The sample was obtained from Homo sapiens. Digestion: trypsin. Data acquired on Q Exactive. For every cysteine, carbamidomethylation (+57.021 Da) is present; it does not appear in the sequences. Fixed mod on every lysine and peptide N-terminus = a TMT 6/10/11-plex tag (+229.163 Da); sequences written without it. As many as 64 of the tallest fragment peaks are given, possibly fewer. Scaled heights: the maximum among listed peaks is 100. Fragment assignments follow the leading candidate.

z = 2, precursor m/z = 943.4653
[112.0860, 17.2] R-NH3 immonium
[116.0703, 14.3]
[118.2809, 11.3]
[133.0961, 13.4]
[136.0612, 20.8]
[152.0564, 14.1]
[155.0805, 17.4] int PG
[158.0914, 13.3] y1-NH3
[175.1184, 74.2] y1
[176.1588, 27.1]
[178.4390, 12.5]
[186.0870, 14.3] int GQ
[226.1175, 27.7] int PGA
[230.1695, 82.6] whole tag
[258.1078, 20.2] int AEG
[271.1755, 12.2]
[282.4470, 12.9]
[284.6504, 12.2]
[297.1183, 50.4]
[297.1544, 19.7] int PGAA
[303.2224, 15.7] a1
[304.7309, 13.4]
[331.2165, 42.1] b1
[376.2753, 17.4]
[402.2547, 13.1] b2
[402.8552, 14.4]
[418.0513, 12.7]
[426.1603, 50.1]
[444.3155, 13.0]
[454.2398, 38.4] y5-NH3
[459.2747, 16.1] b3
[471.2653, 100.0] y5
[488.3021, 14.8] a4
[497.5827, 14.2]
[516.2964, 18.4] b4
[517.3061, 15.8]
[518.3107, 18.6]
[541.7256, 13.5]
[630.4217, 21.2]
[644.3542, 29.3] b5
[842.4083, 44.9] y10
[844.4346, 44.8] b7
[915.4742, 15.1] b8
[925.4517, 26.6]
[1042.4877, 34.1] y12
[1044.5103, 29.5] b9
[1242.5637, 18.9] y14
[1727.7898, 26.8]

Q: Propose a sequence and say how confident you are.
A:
- TAGGQAEAEGAGGEPGAAR [0.99]

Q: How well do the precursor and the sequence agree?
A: Theory gives m/z 943.4637; the error is then +1.7 ppm.

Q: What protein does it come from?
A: Nucleotide sugar transporter SLC35D2 (SLC35D2, Q76EJ3), residues 2 to 20.

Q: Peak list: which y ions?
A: y1, y5, y10, y12 and y14.

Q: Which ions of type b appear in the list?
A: b1, b2, b3, b4, b5, b7, b8 and b9.